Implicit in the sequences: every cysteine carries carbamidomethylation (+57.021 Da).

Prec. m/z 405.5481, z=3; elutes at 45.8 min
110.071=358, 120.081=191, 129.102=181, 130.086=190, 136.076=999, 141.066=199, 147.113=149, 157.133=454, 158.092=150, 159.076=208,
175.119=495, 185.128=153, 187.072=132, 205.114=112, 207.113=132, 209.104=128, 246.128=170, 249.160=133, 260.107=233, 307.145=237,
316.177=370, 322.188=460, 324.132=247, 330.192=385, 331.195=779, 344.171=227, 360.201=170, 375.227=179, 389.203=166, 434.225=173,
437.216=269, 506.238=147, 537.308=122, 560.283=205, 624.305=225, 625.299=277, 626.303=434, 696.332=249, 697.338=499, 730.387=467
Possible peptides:
* YALHGIAEQGR: 99%
Molecular formula: C53H83N17O16; Precursor mass error: +1.7 ppm
Fragment matches:
- H immonium, 110.071
- Y immonium, 136.076
- y1-17, 158.092
- y1, 175.119
- a2, 207.113
- int. ALH, 322.188
- y3, 360.201
- y8^2, 434.225
- y5, 560.283
- y7, 730.387

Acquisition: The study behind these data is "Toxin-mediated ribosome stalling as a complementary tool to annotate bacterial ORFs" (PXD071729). Biological source: Mycobacterium tuberculosis H37Rv. The proteins underwent trypsin digestion. Instrument | Orbitrap Eclipse.